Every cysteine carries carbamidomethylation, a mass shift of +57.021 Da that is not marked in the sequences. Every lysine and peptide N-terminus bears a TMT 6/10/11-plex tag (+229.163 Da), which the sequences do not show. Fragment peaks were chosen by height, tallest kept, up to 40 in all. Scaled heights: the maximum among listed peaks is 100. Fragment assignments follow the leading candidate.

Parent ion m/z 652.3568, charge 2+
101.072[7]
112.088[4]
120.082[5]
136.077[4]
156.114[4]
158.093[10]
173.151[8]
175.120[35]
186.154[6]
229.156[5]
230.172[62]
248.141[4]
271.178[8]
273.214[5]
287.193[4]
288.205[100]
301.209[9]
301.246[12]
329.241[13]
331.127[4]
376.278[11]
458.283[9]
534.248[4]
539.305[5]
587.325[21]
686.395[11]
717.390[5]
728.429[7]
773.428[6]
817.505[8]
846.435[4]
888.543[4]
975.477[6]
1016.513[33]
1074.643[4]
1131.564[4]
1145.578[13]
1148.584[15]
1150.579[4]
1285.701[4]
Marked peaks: y1 at 175.120; y2 at 288.205; y6 at 717.390; y7 at 846.435; y8 at 975.477; b1 at 329.241; b2 at 458.283; b3 at 587.325; b4 at 686.395; b5 at 773.428; b7 at 1016.513; y1-NH3 at 158.093; y2-NH3 at 271.178; a1 at 301.246; SQD internal at 331.127; immonium Q at 101.072; immonium R-NH3 at 112.088; whole tag at 230.172
Ranked matches:
1) VEEVSQDLR - confident
Chemical formula: C52[13C]4H95N14[15N]O20
Monoisotopic mass: 1302.6982 Da
Precursor mass error: +0.6 ppm
Backbone bonds with an ion: 7 of 8
Protein: Transcription termination/antitermination protein NusA (nusA, Q0K9B8)
Organism: Cupriavidus necator
Residues whose order the peaks leave open: Q6-D7

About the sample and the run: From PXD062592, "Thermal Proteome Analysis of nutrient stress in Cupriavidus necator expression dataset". Derived from Cupriavidus necator H16. Digestion of the proteins employed trypsin. Analysis was carried out on Q Exactive. The peak lists were processed by MaxQuant, which moves fragments of known charge to their 1+ m/z.